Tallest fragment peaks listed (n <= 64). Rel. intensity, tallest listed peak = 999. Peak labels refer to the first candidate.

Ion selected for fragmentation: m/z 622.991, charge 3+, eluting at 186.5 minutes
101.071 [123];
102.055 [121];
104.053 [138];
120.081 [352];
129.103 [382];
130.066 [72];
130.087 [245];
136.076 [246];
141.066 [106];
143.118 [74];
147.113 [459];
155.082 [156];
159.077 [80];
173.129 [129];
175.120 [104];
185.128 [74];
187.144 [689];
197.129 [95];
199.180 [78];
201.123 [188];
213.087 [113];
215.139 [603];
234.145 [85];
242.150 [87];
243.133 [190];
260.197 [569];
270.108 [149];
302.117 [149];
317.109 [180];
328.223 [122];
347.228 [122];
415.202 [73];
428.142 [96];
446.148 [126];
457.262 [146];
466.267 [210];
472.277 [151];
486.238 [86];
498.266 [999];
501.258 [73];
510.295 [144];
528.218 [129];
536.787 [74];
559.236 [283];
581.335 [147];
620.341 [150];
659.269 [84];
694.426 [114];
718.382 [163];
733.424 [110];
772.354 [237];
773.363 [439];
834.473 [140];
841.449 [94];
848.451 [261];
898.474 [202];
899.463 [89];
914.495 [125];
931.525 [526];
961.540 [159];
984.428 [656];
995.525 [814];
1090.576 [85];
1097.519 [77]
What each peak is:
  102.055 imm(E)
  104.053 imm(M)
  129.103 y1-H2O
  130.087 y1-NH3
  136.076 imm(Y)
  147.113 y1
  155.082 internal-PG
  173.129 internal-SL-CO
  185.128 internal-LA
  187.144 a2
  197.129 b2-H2O
  201.123 internal-SL
  215.139 b2
  243.133 internal-LE
  260.197 y2
  302.117 internal-PGM(+15.99)
  317.109 internal-SND
  328.223 b3
  347.228 y3
  415.202 internal-PGM(+15.99)L
  457.262 b4
  466.267 y9-CH4SO²⁺
  486.238 internal-PGM(+15.99)LA
  498.266 y9²⁺
  510.295 y4
  581.335 y5
  773.363 b7
  834.473 y8-CH4SO
  841.449 y7
  898.474 y8
  931.525 y9-CH4SO
  995.525 y9
Candidate: TILESNDVPGM(+15.99)LAYSLK
Match confidence: very strong
Other candidates: none in contention
Mods: oxidation on M11
Monoisotopic mass: 1865.9445 Da
Intensity explained: 66%
Bond coverage: 12 of 16
From protein: 26S proteasome non-ATPase regulatory subunit 1 (PSMD1, Q99460)
Residues: 166-182
Taxon: Homo sapiens
Measured neutral mass: 1865.951 Da
Stretches of unproven order: T1-I2, S5-D7, M11-L12

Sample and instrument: Derived from Homo sapiens. Sample details: material: cell line; strain: OVISE. Proteolytic enzyme: trypsin. The data were collected using HCD fragmentation.